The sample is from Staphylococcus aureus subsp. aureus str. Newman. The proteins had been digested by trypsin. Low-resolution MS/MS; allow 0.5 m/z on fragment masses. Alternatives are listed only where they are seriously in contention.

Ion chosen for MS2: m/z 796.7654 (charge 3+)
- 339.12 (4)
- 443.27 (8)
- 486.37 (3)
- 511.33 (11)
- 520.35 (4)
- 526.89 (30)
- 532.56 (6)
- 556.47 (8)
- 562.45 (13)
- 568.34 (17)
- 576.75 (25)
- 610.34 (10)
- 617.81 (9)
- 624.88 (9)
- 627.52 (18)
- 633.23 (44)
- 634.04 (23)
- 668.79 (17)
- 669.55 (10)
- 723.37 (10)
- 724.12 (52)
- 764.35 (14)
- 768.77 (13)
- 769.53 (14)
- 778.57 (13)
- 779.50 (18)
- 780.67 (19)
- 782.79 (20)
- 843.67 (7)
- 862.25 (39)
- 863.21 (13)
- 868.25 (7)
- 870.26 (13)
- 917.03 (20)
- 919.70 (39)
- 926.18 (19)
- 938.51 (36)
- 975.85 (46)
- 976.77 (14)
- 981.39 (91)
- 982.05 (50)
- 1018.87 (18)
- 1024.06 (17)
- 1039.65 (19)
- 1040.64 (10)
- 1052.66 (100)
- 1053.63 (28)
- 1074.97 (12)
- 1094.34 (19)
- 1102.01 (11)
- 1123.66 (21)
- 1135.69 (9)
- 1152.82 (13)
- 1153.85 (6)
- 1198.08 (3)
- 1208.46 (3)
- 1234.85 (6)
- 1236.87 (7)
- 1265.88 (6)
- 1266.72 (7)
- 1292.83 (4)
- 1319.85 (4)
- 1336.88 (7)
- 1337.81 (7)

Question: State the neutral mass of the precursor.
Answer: 2387.274 Da, which is the difference m/z − 1.00728 multiplied by 3.

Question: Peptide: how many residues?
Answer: The peptide is 21 residues long.

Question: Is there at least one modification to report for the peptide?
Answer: Affirmative: a heavy SILAC label on R21.

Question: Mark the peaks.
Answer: 443.27 -> y3 +EER(+10), 556.47 -> y4 +I, 769.53 -> y6 +NV, 1052.66 -> y8 +PW, 526.89 -> y8++, 1123.66 -> y9 +A, 562.45 -> y9++, 1236.87 -> y10 +L, 627.52 -> b6, 1039.65 -> b10, 520.35 -> b10++, 1152.82 -> b11 +L, 1265.88 -> b12 +L, 633.23 -> b12++, 1336.88 -> b13 +A, 917.03 -> b17++, 511.33 -> b10-H2O++, 1319.85 -> b13-NH3, 486.37 -> a5, 938.51 -> y16++ or y7-NH3, 1040.64 -> b10 M+1, 1053.63 -> y8 M+1, 1153.85 -> b11 M+1, 1337.81 -> b13 M+1

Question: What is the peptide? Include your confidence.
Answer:
- TLQGNLDPSILLAPWNVIEER(+10) - 0.99

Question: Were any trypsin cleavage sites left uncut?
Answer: None.

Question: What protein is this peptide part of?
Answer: Uroporphyrinogen decarboxylase (hemE, A6QI15), residues 281 to 301.

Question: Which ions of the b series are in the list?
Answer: b6, b10, b11, b12, b13 and b17.